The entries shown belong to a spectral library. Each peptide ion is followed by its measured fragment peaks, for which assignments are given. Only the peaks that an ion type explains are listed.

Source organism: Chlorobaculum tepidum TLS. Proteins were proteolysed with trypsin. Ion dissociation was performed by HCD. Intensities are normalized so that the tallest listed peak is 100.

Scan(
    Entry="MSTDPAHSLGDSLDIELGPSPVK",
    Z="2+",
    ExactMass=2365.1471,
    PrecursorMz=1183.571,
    mz_values=[201.122,225.099,306.157,343.234,393.188,527.318,584.339,697.424,712.309,740.306,826.469,827.338,939.551,957.506,966.509,1175.074,1254.694,1426.748,1539.821,1540.826,1626.856],
    intensity_values=[17,19,23,100,29,43,86,32,30,38,27,28,37,24,29,25,24,61,35,42,52],
    annotation=["internal SL","internal HS","internal PAH","y3","internal PAHS","y5","y6","y7","a7","b7","y8","b8","y9","y19-H2O^2","y19^2","p-NH3^2","y12","y14","y15","y15+i","y16"]
)
Posterior probability: 90%